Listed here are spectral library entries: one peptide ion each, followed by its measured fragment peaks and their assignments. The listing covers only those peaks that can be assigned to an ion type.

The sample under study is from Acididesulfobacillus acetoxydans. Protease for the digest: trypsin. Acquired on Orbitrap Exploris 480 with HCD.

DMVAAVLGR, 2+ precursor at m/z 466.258
104.054:239 imm M
175.120:1285 y1
219.081:5841 a2
232.142:416 y2
242.151:764 internal-VAA
247.076:5058 b2
328.200:286 y3-NH3
345.226:807 y3
346.146:1402 b3
444.294:1330 y4
515.333:3755 y5
586.370:10000 y6
685.441:4897 y7
Reliability: high